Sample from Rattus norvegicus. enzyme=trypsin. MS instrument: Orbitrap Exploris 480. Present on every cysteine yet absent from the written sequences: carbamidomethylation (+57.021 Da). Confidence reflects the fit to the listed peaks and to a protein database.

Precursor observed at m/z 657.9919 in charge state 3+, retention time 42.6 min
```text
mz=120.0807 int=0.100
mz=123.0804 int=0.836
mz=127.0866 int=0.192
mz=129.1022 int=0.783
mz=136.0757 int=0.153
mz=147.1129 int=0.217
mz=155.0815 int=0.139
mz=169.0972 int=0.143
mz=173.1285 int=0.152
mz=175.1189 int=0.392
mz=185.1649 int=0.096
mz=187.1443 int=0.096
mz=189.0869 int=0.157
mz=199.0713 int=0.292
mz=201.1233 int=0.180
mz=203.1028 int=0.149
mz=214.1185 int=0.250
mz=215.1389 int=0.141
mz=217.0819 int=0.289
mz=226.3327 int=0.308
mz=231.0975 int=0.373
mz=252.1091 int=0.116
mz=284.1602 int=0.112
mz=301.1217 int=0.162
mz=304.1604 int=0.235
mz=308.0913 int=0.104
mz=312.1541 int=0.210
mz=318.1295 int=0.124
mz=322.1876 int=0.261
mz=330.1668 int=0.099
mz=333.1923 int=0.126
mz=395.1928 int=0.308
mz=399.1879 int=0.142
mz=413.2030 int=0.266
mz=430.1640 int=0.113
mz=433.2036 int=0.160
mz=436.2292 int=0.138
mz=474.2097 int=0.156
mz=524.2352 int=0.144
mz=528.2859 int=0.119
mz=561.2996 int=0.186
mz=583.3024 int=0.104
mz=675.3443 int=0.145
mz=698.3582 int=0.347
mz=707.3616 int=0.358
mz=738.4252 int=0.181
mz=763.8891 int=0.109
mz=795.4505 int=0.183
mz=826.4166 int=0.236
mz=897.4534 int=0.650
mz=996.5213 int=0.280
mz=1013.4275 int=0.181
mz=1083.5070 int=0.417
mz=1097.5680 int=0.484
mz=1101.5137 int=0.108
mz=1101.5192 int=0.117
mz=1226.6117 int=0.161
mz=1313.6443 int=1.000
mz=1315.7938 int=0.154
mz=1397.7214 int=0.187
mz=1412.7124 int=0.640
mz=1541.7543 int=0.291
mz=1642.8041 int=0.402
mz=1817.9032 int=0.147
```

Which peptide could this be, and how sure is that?
ESLTEVSETVAQHKEER
Confidence: almost certain, 99%
Also possible: nothing close

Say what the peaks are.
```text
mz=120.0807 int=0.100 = ?
mz=123.0804 int=0.836 = ?
mz=127.0866 int=0.192 = ?
mz=129.1022 int=0.783 = ?
mz=136.0757 int=0.153 = ?
mz=147.1129 int=0.217 = ?
mz=155.0815 int=0.139 = ?
mz=169.0972 int=0.143 = ?
mz=173.1285 int=0.152 = int SL-CO
mz=175.1189 int=0.392 = y1
mz=185.1649 int=0.096 = ?
mz=187.1443 int=0.096 = int LT-CO
mz=189.0869 int=0.157 = a2
mz=199.0713 int=0.292 = b2-H2O
mz=201.1233 int=0.180 = int SL
mz=203.1028 int=0.149 = int TE-CO
mz=214.1185 int=0.250 = ?
mz=215.1389 int=0.141 = int LT
mz=217.0819 int=0.289 = b2
mz=226.3327 int=0.308 = ?
mz=231.0975 int=0.373 = int TE
mz=252.1091 int=0.116 = ?
mz=284.1602 int=0.112 = ?
mz=301.1217 int=0.162 = ?
mz=304.1604 int=0.235 = y2
mz=308.0913 int=0.104 = ?
mz=312.1541 int=0.210 = b3-H2O
mz=318.1295 int=0.124 = int SET
mz=322.1876 int=0.261 = ?
mz=330.1668 int=0.099 = b3
mz=333.1923 int=0.126 = ?
mz=395.1928 int=0.308 = ?
mz=399.1879 int=0.142 = ?
mz=413.2030 int=0.266 = b4-H2O
mz=430.1640 int=0.113 = ?
mz=433.2036 int=0.160 = y3
mz=436.2292 int=0.138 = int VAQH
mz=474.2097 int=0.156 = ?
mz=524.2352 int=0.144 = ?
mz=528.2859 int=0.119 = ?
mz=561.2996 int=0.186 = y4
mz=583.3024 int=0.104 = ?
mz=675.3443 int=0.145 = ?
mz=698.3582 int=0.347 = y5
mz=707.3616 int=0.358 = ?
mz=738.4252 int=0.181 = ?
mz=763.8891 int=0.109 = ?
mz=795.4505 int=0.183 = ?
mz=826.4166 int=0.236 = y6
mz=897.4534 int=0.650 = y7
mz=996.5213 int=0.280 = y8
mz=1013.4275 int=0.181 = ?
mz=1083.5070 int=0.417 = ?
mz=1097.5680 int=0.484 = y9
mz=1101.5137 int=0.108 = ?
mz=1101.5192 int=0.117 = ?
mz=1226.6117 int=0.161 = y10
mz=1313.6443 int=1.000 = y11
mz=1315.7938 int=0.154 = ?
mz=1397.7214 int=0.187 = ?
mz=1412.7124 int=0.640 = y12
mz=1541.7543 int=0.291 = y13
mz=1642.8041 int=0.402 = y14
mz=1817.9032 int=0.147 = ?
```

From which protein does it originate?
Reticulon-4 (Rtn4, Q9JK11), residues 746 to 762.